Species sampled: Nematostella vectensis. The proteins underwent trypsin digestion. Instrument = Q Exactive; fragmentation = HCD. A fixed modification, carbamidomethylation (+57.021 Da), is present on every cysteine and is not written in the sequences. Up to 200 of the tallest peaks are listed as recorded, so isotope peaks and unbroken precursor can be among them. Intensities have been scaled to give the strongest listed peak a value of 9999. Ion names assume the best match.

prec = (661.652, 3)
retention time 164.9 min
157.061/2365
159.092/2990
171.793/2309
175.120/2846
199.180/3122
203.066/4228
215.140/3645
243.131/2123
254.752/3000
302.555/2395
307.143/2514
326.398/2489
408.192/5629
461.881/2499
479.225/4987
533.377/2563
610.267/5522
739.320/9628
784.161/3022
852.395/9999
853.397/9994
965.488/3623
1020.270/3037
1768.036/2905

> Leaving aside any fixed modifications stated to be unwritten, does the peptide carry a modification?
None.

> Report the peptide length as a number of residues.
Length: 17 residues.

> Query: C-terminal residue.
K, that is, lysine.

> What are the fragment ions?
159.092 = imm. W, 203.066 = b2, 215.140 = internal LE-CO, 243.131 = internal LE, 307.143 = y2, 408.192 = y3, 479.225 = y4, 610.267 = y5, 739.320 = y6, 852.395 = y7, 853.397 = y7+i, 965.488 = y8

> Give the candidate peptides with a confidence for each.
SDVWSLGCIILEMATCK
Conf.: 99%